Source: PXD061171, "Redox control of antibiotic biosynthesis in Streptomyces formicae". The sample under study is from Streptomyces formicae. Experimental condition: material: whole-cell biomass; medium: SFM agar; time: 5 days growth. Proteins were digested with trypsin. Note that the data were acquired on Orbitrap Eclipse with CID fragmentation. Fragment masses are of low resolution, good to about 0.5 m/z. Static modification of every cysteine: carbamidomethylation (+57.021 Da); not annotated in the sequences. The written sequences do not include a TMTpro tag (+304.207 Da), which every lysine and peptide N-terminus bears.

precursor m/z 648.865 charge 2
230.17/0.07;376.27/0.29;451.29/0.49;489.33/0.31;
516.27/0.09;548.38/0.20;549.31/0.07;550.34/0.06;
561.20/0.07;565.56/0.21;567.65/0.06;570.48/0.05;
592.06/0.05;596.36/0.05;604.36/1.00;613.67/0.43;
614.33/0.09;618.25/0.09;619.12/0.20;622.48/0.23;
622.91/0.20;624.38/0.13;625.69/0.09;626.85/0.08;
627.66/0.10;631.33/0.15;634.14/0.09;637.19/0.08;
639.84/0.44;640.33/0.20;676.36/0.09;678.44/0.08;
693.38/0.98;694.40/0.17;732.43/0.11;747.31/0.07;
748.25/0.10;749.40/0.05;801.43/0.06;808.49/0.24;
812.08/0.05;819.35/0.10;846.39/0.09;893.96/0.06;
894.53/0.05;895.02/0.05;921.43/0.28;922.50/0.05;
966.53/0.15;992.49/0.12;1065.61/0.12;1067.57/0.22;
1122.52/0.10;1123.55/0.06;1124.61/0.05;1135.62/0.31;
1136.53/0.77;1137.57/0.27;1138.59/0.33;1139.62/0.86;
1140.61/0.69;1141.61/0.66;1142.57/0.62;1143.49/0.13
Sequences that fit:
* ALDQSFVGR (secure, 99%)
PTMs: only the fixed ones
Chemical formula: C51[13C]7H94N14[15N]2O17
Theoretical neutral mass: 1295.7158 Da
Cleavages seen: 8 of 8
Order not fixed by the main ion series: none
Fragment matches: 604.36 is b3; 693.38 is y6; 639.84 is precursor-H2O++; 489.33 is b2; 376.27 is b1; 921.43 is y8; 808.49 is y7; 548.38 is y5-NH3; 694.40 is y6 isotope; 966.53 is b6; 1065.61 is b7; 732.43 is b4; 1122.52 is b8; 819.35 is b5; 676.36 is y6-NH3; 549.31 is y5-NH3 isotope; 1123.55 is b8 isotope; 801.43 is b5-H2O; 922.50 is y8 isotope